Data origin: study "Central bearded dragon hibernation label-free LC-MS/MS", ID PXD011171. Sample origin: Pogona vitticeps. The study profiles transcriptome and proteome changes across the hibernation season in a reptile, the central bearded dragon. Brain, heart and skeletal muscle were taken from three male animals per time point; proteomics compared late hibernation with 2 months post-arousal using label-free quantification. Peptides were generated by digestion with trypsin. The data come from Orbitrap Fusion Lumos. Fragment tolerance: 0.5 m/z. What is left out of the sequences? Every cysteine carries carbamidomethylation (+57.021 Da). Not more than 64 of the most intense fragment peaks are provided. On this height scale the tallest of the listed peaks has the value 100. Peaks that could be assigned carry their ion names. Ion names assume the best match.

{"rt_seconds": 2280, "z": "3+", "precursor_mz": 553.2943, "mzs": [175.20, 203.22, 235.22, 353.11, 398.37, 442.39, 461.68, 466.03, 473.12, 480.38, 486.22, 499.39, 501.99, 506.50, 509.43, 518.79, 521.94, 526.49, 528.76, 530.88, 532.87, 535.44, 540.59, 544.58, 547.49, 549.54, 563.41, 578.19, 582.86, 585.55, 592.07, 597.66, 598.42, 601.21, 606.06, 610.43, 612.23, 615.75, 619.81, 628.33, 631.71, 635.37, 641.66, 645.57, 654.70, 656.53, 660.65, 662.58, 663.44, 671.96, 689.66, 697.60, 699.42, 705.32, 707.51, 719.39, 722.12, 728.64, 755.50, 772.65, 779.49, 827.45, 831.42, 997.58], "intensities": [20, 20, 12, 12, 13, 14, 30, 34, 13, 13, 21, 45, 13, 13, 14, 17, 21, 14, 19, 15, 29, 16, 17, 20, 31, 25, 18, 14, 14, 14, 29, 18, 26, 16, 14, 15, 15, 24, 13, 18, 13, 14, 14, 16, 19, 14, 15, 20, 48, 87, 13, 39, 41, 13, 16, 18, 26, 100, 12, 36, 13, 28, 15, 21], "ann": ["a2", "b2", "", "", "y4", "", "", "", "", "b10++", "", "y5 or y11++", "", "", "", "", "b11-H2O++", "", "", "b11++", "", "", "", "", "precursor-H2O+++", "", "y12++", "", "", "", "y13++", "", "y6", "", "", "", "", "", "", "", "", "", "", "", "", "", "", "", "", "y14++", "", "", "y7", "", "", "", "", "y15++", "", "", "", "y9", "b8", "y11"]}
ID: TTICGKGLGATVTGGHK
Probability: 99%
Elemental formula: C69H120N22O23S
Mass error: -0.4 ppm
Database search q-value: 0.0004
Order taken from the database: G7-L8, G9-A10, V12-T13, G14-K17